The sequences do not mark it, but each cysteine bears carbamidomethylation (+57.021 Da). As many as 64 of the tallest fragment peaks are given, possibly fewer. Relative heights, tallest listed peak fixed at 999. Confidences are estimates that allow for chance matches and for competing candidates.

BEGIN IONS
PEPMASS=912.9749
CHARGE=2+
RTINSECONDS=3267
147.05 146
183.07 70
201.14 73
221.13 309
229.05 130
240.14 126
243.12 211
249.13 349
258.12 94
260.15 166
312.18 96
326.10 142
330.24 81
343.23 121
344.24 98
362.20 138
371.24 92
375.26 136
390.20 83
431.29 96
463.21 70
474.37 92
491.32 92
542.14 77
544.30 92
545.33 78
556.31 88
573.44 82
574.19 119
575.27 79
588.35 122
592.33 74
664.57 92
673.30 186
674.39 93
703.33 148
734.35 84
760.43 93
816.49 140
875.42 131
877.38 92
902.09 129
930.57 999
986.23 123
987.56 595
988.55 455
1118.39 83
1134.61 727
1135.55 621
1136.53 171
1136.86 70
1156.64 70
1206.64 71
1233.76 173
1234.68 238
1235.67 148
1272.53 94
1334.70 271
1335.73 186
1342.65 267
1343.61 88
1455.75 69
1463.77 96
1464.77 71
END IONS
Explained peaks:
y1	147.05
a2	221.13
y2-NH3	243.12
b2	249.13
y2	260.15
b3	362.20
y3	375.26
a4	463.21
y4	474.37
b4	491.32
y5	588.35
b5	592.33
b6-H2O	673.30
b6-H2O isotope	674.39
y6	703.33
y7	816.49
b8-H2O	877.38
y8	930.57
y9	987.56
y9 isotope	988.55
y10	1134.61
y10 isotope	1135.55
y11	1233.76
y12	1334.70
y12 isotope	1335.73
y13	1463.77
y13 isotope	1464.77
Possible peptides: {"TFLETVFGNLDNVDIK": "secure, 99%"}
Elemental formula: C83H129N19O27
Calculated mass: 1823.9305 Da
Mass error: +2.6 ppm
Bond coverage: 14 of 15
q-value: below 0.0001
Source protein: Signal recognition particle receptor FtsY (ftsY, A9A593)
Residues the ladder does not order: T1-F2

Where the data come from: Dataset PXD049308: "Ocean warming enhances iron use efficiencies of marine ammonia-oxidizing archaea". The biological material was derived from Nitrosopumilus maritimus SCM1. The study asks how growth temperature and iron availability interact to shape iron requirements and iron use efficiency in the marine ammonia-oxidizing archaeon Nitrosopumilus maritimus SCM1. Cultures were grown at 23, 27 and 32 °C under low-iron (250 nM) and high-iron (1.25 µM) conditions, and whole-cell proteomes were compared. Conditions of this sample: strain: SCM1; material: whole cells; medium: trace metal clean medium with 1 mM ammonia. Enzyme: trypsin. Which instrument? Orbitrap Fusion. Fragment m/z values are accurate only to about 0.5.